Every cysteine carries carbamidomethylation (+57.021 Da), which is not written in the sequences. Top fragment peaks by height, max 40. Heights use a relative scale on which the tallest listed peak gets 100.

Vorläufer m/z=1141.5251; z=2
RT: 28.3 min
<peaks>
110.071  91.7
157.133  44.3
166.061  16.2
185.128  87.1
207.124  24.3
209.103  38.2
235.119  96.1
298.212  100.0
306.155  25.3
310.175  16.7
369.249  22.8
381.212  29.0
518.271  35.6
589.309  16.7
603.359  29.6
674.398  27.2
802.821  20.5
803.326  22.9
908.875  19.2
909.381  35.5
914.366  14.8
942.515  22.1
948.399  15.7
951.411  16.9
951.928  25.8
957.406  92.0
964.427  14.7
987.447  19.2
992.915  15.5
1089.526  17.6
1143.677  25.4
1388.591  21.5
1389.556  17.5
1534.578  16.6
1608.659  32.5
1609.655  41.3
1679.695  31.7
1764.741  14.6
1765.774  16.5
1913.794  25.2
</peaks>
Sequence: AIIAPHAGYTYCGSCAAHAYK
Confidence: 0.99
Not ruled out: none found
Modifications: only the fixed ones | Formula: C101H148N28O29S2 | Precursor error: -2.3 ppm | Explained intensity: 78% | Source protein: Protein MEMO1 (MEMO1, Q9Y316) | Residues: 44-64 | Observed mass: 2281.036 Da
Assignments: b3 at 298.212 | internal PH at 235.119 | y17++ at 957.406 | immonium H at 110.071 | b2 at 185.128 | a2 at 157.133 | y14 isotope at 1609.655 | internal HA at 209.103 | y4 at 518.271 | y16++ isotope at 909.381 | y14 at 1608.659 | y15 at 1679.695 | b6 at 603.359 | y3 at 381.212 | b7 at 674.398 | internal APH at 306.155 | y17 at 1913.794 | internal PH-CO at 207.124 | b4 at 369.249 | y16++ at 908.875 | y5 at 589.309 | y2 at 310.175 | y17-H2O++ at 948.399 | y18++ at 992.915 | y9 at 964.427

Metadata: Sample: Homo sapiens. Sample conditions: run type: fraction series; strain: MHCC97H; material: cells; health: hepatocellular carcinoma; method: Q Exactive, data-dependent LC-MS/MS. Fragmentation method: HCD.